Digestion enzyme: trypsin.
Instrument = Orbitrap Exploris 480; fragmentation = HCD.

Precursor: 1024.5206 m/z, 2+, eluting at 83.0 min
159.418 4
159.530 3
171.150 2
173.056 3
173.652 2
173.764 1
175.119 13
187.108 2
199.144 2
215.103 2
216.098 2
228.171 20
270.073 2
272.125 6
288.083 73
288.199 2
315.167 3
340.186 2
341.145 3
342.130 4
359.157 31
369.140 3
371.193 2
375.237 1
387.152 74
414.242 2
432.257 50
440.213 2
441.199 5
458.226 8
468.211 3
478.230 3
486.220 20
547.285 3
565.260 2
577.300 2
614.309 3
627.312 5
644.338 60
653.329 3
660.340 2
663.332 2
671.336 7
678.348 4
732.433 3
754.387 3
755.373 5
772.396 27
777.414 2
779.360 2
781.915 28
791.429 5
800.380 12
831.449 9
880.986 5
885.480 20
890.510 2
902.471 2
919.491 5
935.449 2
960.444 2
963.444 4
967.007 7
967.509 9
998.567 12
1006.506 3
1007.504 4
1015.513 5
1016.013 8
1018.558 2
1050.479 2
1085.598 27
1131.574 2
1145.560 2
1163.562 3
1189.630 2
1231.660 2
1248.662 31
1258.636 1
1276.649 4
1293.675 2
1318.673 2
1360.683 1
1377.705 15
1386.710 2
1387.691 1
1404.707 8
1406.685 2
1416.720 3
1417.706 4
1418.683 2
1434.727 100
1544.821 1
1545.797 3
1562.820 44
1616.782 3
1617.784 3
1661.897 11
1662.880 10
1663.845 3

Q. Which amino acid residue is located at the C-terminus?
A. Arginine, symbol R.

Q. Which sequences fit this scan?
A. DGDVVKGEYSLLQPDGSIR, 99%

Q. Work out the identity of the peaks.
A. 171.15: internal VV-CO | 173.06: b2 | 175.12: y1 | 187.11: internal DV-CO | 199.14: internal VV | 215.10: internal DV | 228.17: internal VK | 270.07: b3-H2O | 272.13: internal GDV | 288.08: b3 | 315.17: internal KGE | 341.15: internal QPD | 359.16: a4 | 369.14: b4-H2O | 371.19: internal GDVV | 375.24: y3 | 387.15: b4 | 432.26: y4 | 458.23: a5 | 468.21: b5-H2O | 478.23: internal KGEY | 486.22: b5 | 547.29: y5 | 627.31: y6-NH3 | 644.34: y6 | 653.33: b7-H2O | 671.34: b7 | 754.39: y7-H2O | 755.37: y7-NH3 | 772.40: y7 | 781.92: y14++ | 800.38: b8 | 831.45: y15++ | 880.99: y16++ | 885.48: y8 | 935.45: a9 | 963.44: b9 | 967.01: y18++ | 967.51: y18++ 13C | 998.57: y9 | 1015.51: prec-H2O++ | 1016.01: prec-NH3++ | 1050.48: b10 | 1085.60: y10 | 1145.56: b11-H2O | 1163.56: b11 | 1248.66: y11 | 1258.64: b12-H2O | 1276.65: b12 | 1360.68: y12-NH3 | 1377.71: y12 | 1404.71: b13 | 1416.72: y13-H2O | 1417.71: y13-NH3 | 1434.73: y13 | 1544.82: y14-H2O | 1545.80: y14-NH3 | 1562.82: y14 | 1616.78: b15 | 1617.78: b15 13C | 1661.90: y15

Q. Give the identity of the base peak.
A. m/z 1434.727 corresponds to y13, i.e. the last 13 residues (GEYSLLQPDGSIR), charge 1+.

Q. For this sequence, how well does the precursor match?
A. The calculated m/z equals 1024.5184; accordingly, the error equals +2.2 ppm.